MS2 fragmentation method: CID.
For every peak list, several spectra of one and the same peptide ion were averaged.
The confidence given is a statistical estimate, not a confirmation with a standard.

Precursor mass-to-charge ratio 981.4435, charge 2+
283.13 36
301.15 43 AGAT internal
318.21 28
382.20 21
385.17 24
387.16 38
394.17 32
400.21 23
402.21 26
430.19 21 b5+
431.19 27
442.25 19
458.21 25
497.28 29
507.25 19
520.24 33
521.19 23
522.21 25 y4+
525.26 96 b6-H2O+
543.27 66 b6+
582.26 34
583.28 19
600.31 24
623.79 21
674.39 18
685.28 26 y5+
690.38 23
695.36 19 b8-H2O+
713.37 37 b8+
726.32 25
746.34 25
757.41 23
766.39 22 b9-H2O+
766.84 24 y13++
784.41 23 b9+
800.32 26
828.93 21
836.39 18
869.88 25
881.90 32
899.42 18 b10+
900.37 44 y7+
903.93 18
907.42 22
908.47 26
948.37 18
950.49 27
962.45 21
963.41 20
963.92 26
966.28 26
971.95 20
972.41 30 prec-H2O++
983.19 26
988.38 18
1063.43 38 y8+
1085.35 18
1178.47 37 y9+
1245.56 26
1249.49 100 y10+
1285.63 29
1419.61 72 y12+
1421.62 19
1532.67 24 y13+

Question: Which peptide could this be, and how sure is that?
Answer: EAGATIGIADYTNYEDMK
Probability correct: 0.99

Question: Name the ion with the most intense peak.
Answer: m/z 1249.49: y10+, the last 10 residues (ADYTNYEDMK), charge 1+.

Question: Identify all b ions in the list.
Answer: b5, b6, b8, b9 and b10.

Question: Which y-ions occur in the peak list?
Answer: y4, y5, y7, y8, y9, y10, y12 and y13.

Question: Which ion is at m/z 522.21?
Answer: Peak m/z 522.21 -> y4+: the last 4 residues (EDMK), charge 1+.